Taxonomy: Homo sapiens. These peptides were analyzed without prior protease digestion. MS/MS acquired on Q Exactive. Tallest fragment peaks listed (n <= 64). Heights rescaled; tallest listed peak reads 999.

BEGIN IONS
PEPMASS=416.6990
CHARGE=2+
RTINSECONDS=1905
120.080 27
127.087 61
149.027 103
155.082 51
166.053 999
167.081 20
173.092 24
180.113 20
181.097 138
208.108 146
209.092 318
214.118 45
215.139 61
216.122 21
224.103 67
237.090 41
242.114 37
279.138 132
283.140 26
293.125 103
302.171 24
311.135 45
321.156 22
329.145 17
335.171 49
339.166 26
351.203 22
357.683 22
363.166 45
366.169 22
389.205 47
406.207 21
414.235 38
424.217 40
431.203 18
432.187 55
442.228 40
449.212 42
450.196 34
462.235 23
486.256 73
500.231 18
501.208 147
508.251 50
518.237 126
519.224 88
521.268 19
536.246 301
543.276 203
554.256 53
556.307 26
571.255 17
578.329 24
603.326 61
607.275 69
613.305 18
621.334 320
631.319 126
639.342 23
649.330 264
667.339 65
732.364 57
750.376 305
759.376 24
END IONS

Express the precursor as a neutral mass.
Mass (neutral) 831.383 Da, computed as (m/z − 1.00728) × 2.

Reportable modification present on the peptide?
Affirmative: oxidation on M8.

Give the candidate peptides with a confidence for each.
QPGPSSLM(ox)
Posterior probability: 99%

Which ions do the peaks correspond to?
int(PG-CO) (127.087), int(PG) (155.082), y1 (166.053), b2-H2O (208.108), b2-NH3 (209.092), y2-CH4SO (215.139), int(GPS-H2O) (224.103), int(GPS) (242.114), y2 (279.138), b3 (283.140), y3-CH4SO (302.171), int(GPSS) (329.145), int(PGPS) (339.166), b4-NH3 (363.166), y3 (366.169), y4-CH4SO (389.205), b5-H2O (449.212), b5-NH3 (450.196), y5-CH4SO (486.256), b6-H2O (536.246), y6-CH4SO (543.276), b6 (554.256), y6 (607.275), a7 (639.342), b7-H2O (649.330), b7 (667.339)

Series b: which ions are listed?
b3, b6 and b7.